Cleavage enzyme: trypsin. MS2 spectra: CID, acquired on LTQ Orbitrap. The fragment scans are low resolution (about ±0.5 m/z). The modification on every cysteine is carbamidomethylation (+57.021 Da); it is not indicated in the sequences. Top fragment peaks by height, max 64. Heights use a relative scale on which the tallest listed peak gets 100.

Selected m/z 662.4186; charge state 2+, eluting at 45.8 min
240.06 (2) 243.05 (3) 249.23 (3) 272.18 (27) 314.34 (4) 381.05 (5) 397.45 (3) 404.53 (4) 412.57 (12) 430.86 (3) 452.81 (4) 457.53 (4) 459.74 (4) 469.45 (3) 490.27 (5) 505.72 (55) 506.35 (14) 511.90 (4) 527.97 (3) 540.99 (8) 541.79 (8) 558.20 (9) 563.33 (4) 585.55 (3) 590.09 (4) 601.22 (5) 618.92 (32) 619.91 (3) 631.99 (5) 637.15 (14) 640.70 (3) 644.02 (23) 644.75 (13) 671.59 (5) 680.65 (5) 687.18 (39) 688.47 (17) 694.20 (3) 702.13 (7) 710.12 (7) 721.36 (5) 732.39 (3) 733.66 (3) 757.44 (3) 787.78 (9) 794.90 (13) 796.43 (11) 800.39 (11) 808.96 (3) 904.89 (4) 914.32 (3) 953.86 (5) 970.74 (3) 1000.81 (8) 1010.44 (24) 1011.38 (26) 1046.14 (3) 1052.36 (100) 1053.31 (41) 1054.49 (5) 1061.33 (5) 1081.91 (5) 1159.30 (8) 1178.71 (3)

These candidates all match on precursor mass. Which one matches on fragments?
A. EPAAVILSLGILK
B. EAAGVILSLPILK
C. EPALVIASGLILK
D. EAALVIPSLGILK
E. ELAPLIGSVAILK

Option: E; peptide: ELAPLIGSVAILK.

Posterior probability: 0.98
Marked peaks: y10++ = 505.72; y11++ = 540.99; b6 = 637.15; y7 = 687.18; b7 = 694.20; y8 = 800.39; y10 = 1010.44